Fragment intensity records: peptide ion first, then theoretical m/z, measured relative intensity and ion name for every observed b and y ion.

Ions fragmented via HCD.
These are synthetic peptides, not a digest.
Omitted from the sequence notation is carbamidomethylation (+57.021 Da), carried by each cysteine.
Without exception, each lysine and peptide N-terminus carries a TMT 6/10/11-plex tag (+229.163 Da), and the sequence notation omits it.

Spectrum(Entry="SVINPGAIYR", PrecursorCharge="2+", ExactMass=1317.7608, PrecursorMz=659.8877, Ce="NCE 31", mzs=[175.1190, 317.2022, 338.1823, 416.2707, 451.2664, 529.3547, 643.3976, 676.3777, 790.4206, 797.4719, 868.5090, 903.5047, 981.5930, 1002.5731, 1144.6564], intensities=[640, 330, 80, 400, 40, 430, 1000, 560, 510, 150, 960, 610, 530, 450, 430], ion=["y1", "b1", "y2", "b2", "y3", "b3", "b4", "y6", "y7", "b6", "b7", "y8", "b8", "y9", "b9"])

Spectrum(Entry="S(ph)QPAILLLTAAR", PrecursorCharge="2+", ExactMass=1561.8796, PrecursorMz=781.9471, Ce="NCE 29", mzs=[175.1190, 246.1561, 317.1932, 397.1686, 418.2408, 519.8372, 525.2272, 531.3250, 644.4090, 693.3170, 757.4930, 806.4011, 870.5771, 919.4852, 941.6143, 1032.5692, 1038.6670, 1145.6533, 1166.7256, 1388.7751], intensities=[380, 50, 140, 950, 180, 40, 270, 180, 110, 70, 220, 190, 80, 200, 50, 140, 1000, 120, 620, 80], ion=["y1", "y2", "y3", "b1", "y4", "y10^2", "b2", "y5", "y6", "b4", "y7", "b5", "y8", "b6", "y9", "b7", "y10", "b8", "y11", "b11"])

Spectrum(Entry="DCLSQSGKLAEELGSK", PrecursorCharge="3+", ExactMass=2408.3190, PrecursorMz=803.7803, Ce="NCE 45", mzs=[317.2103, 345.1971, 376.2757, 463.3078, 505.2278, 520.3292, 618.3119, 633.4133, 667.8606, 705.3439, 724.4026, 759.9211, 762.4559, 824.4424, 833.4025, 891.4985, 920.4345, 962.5356, 977.4559, 1075.6196, 1334.7139], intensities=[50, 620, 1000, 200, 500, 360, 270, 250, 170, 260, 100, 70, 130, 110, 180, 170, 140, 210, 140, 110, 60], ion=["y4^2", "b1", "y1", "y2", "b2", "y3", "b3", "y4", "b8^2", "b4", "b9^2", "b10^2", "y5", "b11^2", "b5", "y6", "b6", "y7", "b7", "y8", "b8"])

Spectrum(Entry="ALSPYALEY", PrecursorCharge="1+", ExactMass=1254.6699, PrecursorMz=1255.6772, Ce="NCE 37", mzs=[301.2073, 414.2914, 501.3234, 598.3762, 755.3610, 761.4395, 832.4766, 945.5607, 1074.6033], intensities=[890, 850, 1000, 50, 20, 470, 380, 80, 40], ion=["b1", "b2", "b3", "b4", "y6", "b5", "b6", "b7", "b8"])

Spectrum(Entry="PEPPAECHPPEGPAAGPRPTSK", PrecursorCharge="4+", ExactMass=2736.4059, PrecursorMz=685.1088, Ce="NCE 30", mzs=[376.2757, 456.2656, 498.6140, 530.9649, 553.3184, 574.2738, 576.6512, 605.8589, 622.8002, 629.9948, 634.3696, 661.4082, 693.0090, 698.8909, 721.4082, 735.8479, 747.4173, 761.3898, 764.3586, 795.9437, 848.4036, 850.4508, 864.4731, 883.9221, 912.4329, 1010.4814, 1147.5404], intensities=[10, 100, 60, 820, 20, 210, 60, 30, 40, 90, 100, 50, 20, 40, 40, 20, 400, 140, 10, 1000, 10, 170, 20, 20, 10, 260, 230], ion=["y1", "b2", "y13^3", "y14^3", "b3", "b8^2", "y15^3", "y10^2", "b9^2", "y16^3", "y11^2", "y4", "b18^3", "y12^2", "b5", "b11^2", "y13^2", "y20^3", "b12^2", "y14^2", "b14^2", "b6", "y15^2", "b15^2", "b16^2", "b7", "b8"])

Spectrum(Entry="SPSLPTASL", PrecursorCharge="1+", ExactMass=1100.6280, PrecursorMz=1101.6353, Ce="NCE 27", mzs=[317.2022, 488.2715, 501.2870, 601.3555, 614.3711, 711.4238, 785.4404, 812.4716, 883.5087, 970.5406], intensities=[160, 200, 120, 40, 1000, 20, 320, 90, 240, 160], ion=["b1", "y5", "b3", "y6", "b4", "b5", "y8", "b6", "b7", "b8"])

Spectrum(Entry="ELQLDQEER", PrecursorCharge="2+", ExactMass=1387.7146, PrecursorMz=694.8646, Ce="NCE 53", mzs=[175.1190, 304.1616, 359.2128, 433.2041, 472.2969, 561.2627, 600.3555, 676.2897, 713.4395, 828.4664], intensities=[950, 440, 1000, 30, 390, 110, 260, 10, 20, 60], ion=["y1", "y2", "b1", "y3", "b2", "y4", "b3", "y5", "b4", "b5"])